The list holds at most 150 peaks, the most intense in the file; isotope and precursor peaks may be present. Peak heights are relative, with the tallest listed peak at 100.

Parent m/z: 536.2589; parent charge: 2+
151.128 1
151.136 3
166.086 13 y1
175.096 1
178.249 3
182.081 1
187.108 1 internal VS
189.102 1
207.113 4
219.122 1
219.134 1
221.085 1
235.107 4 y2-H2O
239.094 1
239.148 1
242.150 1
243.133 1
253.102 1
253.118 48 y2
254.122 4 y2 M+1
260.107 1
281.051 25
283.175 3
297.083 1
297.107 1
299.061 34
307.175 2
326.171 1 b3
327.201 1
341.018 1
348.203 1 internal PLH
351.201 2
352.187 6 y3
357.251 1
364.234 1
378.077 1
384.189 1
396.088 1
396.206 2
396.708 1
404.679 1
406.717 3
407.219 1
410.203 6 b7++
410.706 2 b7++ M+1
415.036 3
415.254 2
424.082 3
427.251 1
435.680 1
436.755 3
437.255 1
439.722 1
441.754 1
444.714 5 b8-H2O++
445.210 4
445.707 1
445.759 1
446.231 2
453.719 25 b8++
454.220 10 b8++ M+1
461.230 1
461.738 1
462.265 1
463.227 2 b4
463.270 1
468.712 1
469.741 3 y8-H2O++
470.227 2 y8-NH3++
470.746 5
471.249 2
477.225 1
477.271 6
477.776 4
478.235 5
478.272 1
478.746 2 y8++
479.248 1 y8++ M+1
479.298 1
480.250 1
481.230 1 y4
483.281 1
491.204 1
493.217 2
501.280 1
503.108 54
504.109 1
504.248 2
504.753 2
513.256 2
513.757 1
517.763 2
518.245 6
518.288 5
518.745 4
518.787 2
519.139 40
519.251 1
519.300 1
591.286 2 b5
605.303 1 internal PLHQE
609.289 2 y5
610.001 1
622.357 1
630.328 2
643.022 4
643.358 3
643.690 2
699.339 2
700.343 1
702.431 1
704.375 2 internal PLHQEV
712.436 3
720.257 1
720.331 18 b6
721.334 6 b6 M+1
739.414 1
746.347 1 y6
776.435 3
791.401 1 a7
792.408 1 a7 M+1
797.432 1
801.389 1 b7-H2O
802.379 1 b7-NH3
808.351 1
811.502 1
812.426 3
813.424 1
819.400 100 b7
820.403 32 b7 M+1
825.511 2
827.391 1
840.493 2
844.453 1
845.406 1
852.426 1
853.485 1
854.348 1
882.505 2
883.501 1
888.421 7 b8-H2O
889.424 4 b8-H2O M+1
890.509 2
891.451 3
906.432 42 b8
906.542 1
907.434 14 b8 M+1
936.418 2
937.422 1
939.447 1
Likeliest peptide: DPLHQEVSF [99%]
Mods: none
Elemental formula: C48H70N12O16
Monoisotopic mass: 1070.5033 Da
Precursor error: -0.0 ppm
Intensity explained: 52%
Protein's organism: Homo sapiens
Observed mass: 1070.503 Da

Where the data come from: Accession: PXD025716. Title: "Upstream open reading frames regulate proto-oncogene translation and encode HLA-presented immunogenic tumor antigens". The sample comes from Homo sapiens. Was there a digestion step? No, the peptides were measured without protease treatment. Fragmentation was carried out by CID.